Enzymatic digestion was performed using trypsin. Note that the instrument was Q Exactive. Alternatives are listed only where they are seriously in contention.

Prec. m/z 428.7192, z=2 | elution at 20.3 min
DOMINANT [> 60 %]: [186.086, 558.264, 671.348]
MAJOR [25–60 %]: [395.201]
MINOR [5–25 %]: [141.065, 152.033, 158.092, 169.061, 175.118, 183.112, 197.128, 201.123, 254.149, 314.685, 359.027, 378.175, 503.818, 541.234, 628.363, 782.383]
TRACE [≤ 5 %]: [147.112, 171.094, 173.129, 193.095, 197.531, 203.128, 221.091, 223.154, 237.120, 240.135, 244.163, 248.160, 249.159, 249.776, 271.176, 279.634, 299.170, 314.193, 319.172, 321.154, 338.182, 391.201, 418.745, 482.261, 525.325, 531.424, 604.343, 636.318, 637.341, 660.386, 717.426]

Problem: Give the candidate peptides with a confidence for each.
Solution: GQIYGYR
Match probability: 99%

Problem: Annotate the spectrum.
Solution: 558.264 [y4], 671.348 [y5], 186.086 [b2], 395.201 [y3], 169.061 [b2-NH3], 175.118 [y1], 541.234 [y4-NH3], 378.175 [y3-NH3], 782.383 [y6-NH3], 158.092 [a2], 299.170 [b3], 338.182 [y2], 321.154 [y2-NH3], 279.634 [y4 2+], 221.091 [internal YG], 193.095 [internal YG-CO], 271.176 [a3]

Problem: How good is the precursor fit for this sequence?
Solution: The calculated m/z equals 428.7192; accordingly, the error equals -0.1 ppm.

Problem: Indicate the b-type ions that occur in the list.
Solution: b2 and b3.

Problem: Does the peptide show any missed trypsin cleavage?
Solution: No missed cleavages.

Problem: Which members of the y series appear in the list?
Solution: y1, y2, y3, y4 and y5.